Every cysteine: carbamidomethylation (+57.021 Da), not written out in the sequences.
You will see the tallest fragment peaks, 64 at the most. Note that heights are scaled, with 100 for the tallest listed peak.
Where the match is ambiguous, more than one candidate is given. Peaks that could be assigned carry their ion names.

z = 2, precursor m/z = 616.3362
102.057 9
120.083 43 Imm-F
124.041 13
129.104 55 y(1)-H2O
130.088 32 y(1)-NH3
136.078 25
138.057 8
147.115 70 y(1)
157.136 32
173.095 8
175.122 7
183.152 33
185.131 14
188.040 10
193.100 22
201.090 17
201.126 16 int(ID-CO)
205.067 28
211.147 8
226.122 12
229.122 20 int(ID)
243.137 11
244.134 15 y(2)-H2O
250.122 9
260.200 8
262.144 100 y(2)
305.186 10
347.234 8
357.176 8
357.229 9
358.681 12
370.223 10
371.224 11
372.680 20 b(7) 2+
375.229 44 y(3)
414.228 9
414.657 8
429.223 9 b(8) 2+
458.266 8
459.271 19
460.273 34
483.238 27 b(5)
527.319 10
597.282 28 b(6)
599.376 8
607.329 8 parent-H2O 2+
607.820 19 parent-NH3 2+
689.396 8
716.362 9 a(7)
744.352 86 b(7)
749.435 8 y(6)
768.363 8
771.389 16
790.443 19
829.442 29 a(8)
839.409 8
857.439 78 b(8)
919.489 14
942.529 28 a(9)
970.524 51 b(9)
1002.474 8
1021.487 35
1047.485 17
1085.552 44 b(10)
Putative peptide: RGPGDNFIIDK
Estimated confidence: 99%
Explained intensity: 59%
Bond coverage: 6 of 10
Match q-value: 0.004
Source protein: GTPase Era (era, A0AAW8RC94)
Residues: 99-109
Protein's organism: Carnobacterium divergens
Order not fixed by the main ion series: R1-D5

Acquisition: Recorded for this sample: material: bacterial cells; medium: meat simulation medium; time: exponential growth phase. enzyme=trypsin. Instrument and fragmentation method: Q Exactive HF-X, HCD.